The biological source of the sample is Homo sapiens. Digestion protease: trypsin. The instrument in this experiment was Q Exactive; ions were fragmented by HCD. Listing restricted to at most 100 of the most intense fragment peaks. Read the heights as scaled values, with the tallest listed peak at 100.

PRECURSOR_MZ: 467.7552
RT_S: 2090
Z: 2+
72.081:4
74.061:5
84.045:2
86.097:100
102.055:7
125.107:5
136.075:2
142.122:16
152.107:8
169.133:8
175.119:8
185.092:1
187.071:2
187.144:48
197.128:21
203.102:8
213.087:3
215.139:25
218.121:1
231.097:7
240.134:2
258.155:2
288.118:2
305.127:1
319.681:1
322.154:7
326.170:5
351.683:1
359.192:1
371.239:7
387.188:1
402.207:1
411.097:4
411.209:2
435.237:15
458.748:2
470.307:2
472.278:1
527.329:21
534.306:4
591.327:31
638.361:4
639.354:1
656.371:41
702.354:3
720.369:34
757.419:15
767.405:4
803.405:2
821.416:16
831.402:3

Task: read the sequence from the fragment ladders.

Converting the precursor at m/z 467.7552 (2+) to neutral mass gives 933.496 Da.

Stepping through the y ions from the C-terminus, beginning from water plus a proton (19.018):
y1 175.119: +156.101 = R
y2 322.154: +147.035 = M(+15.99)
y3 435.237: +113.083 = L/I
y4 534.306: +99.069 = V
y5 591.327: +57.021 = G
y6 720.369: +129.042 = E
y7 821.416: +101.047 = T
From: last y ion; to: whole peptide (MH+); difference: 113.09 = L/I

Assigned peptide LTEGVLM[Oxidation]R, theoretical mass 933.495 Da. These steps cannot tell L from I.

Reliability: 99%
Peaks accounted for: 175.12 = y1; 322.15 = y2; 435.24 = y3; 534.31 = y4; 591.33 = y5; 720.37 = y6; 821.42 = y7; 411.21 = y7++; 215.14 = b2; 258.16 = y2-CH4SO; 305.13 = y2-NH3; 371.24 = y3-CH4SO; 470.31 = y4-CH4SO; 527.33 = y5-CH4SO; 656.37 = y6-CH4SO; 702.35 = y6-H2O; 351.68 = y6-H2O++; 757.42 = y7-CH4SO; 803.41 = y7-H2O; 402.21 = y7-H2O++; 197.13 = b2-H2O; 326.17 = b3-H2O; 187.14 = a2; 458.75 = p-H2O++; 187.07 = EG internal; 203.10 = TE-CO internal; 213.09 = TE-H2O internal; 231.10 = TE internal; 288.12 = TEG internal; 387.19 = TEGV internal; 72.08 = V immonium; 74.06 = T immonium; 84.05 = E-H2O immonium; 86.10 = L/I immonium; 102.06 = E immonium